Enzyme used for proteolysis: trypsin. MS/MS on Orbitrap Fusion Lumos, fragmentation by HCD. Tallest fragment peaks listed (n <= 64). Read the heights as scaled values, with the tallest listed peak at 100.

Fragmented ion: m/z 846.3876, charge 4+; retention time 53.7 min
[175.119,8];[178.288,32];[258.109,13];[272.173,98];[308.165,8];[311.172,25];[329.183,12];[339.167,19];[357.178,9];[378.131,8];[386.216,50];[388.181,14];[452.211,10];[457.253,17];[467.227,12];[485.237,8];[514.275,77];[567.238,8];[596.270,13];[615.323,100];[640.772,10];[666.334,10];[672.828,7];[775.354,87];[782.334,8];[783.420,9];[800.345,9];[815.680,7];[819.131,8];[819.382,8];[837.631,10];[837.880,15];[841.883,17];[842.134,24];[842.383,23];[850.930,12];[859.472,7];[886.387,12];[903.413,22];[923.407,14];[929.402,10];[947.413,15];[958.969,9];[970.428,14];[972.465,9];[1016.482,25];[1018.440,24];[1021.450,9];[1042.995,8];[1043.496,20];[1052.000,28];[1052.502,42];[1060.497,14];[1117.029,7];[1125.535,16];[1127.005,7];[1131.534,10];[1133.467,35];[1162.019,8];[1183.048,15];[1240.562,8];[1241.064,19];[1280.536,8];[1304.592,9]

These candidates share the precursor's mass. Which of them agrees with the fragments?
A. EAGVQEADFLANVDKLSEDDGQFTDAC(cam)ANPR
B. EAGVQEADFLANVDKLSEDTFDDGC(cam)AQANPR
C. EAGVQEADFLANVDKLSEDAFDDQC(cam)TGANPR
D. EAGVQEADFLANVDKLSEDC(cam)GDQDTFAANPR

Option C: EAGVQEADFLANVDKLSEDAFDDQC(cam)TGANPR.

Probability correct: 0.99
Labelled peaks: y1 at 175.119; b3 at 258.109; y2 at 272.173; y6++ at 308.165; a4 at 329.183; b4-H2O at 339.167; b4 at 357.178; internal-FDD at 378.131; y3 at 386.216; y7++ at 388.181; y8++ at 452.211; y4 at 457.253; b5-H2O at 467.227; b5 at 485.237; y5 at 514.275; y10++ at 567.238; b6-H2O at 596.270; y6 at 615.323; y11++ at 640.772; y7 at 775.354; b8-H2O at 782.334; b8 at 800.345; prec-H2O++++ at 841.883; prec-NH3++++ at 842.134; prec-NH3++++ isotope at 842.383; b16++ at 850.930; y8-NH3 at 886.387; y8 at 903.413; b9-H2O at 929.402; b9 at 947.413; b18++ at 958.969; b19++ at 1016.482; y9 at 1018.440; b20-H2O++ at 1042.995; b20-NH3++ at 1043.496; b20++ at 1052.000; b20++ isotope at 1052.502; b10 at 1060.497; b21-NH3++ at 1117.029; b21++ at 1125.535; b11 at 1131.534; y10 at 1133.467; y21++ at 1162.019; b22++ at 1183.048; b23++ at 1240.562; b23++ isotope at 1241.064; y11 at 1280.536; b24++ at 1304.592